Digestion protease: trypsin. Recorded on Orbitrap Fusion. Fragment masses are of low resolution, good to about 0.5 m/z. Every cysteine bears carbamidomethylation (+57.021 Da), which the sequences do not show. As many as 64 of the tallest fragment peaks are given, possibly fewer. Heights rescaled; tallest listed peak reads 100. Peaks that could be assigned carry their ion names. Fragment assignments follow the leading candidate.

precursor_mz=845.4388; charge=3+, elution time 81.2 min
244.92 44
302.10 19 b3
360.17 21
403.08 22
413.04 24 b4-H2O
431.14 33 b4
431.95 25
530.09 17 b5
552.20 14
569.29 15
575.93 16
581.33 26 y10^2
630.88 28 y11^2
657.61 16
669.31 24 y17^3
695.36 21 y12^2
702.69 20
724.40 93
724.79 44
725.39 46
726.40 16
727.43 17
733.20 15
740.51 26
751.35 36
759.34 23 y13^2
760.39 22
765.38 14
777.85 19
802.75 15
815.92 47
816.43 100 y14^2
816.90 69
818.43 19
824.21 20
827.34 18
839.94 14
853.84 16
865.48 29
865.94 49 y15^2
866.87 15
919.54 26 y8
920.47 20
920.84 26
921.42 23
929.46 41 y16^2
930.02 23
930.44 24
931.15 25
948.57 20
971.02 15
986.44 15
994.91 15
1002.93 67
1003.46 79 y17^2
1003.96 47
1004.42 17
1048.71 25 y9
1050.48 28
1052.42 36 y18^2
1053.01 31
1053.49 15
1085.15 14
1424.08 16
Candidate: ADDEVM(ox)QVLQEVIEGHPILLNR, probability 99%
Elemental formula: C109H180N30O37S
Calculated mass: 2533.2846 Da
Mass error: +3.9 ppm
Intensity explained: 31%
Bond coverage: 12 of 21
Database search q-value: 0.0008
Order not shown by the fragments: A1-D3, G15-R22